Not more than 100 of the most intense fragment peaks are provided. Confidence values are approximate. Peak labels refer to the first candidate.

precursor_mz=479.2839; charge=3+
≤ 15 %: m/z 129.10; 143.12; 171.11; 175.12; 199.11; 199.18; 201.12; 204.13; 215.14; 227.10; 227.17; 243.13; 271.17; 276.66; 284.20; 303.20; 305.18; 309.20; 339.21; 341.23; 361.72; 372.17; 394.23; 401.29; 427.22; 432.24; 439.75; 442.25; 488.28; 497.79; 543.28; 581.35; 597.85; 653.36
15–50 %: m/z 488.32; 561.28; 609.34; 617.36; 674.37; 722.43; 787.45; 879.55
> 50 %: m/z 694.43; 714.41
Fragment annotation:
714.41: y6
694.43: a7
609.34: b6
722.43: b7
488.32: y4
617.36: y5
143.12: internal GL-CO
171.11: internal GL
581.35: a6
199.11: internal PE-CO
227.10: internal PE
199.18: internal LI-CO
175.12: y1
227.17: internal LI
341.23: b3
427.22: internal LPES
305.18: b6(2+)
361.72: b7(2+)
401.29: y3
271.17: y2-NH3
201.12: internal SL
276.66: b5(2+)
Leading candidate: ALRPNGLPESLIR
Probability: 99%
Elemental formula: C63H110N20O18
Theoretical neutral mass: 1434.8307 Da
Precursor mass error: -0.6 ppm
Cleavages seen: 8 of 12
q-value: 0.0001
Observed mass: 1434.830 Da
Residues the ladder does not order: A1-R3, P4-N5

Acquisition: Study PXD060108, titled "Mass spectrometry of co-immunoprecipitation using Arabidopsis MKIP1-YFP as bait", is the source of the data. The specimen is from Arabidopsis thaliana. Conditions of this sample: strain: Col-0; extract: anti-YFP co-immunoprecipitate. The digestion used trypsin. Which instrument? Q Exactive. Charge deconvolution was applied to those fragments whose charge was readable.